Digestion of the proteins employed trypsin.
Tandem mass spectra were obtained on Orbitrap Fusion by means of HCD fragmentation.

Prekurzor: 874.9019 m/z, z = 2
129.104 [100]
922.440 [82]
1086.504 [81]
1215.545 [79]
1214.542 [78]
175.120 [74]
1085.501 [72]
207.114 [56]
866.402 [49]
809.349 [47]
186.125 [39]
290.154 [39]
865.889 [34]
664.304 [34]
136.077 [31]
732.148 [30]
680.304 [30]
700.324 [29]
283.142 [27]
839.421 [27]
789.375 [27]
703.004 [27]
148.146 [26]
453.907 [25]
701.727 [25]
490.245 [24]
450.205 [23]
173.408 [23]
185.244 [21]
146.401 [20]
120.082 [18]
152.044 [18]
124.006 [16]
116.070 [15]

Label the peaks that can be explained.
175.12 y(1)
680.30 y(5)
809.35 y(6)
922.44 y(7)
1085.50 y(8)
1214.54 y(9)
700.32 y(11)^2
664.30 b(6)
207.11 a(2)
865.89 parent-H2O^2
186.13 internal GK
120.08 imm F
136.08 imm Y
1086.50 y(8)+i
1215.55 y(9)+i

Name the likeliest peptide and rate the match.
SFDGKEYLENFEDR (99%)

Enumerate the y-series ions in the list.
y1, y5, y6, y7, y8, y9 and y11.

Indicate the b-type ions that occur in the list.
b6.

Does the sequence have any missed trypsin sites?
Count: 1. Location: after K5.

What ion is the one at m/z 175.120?
The identity of the m/z 175.120 peak is y(1): the last residue (R), charge 1+.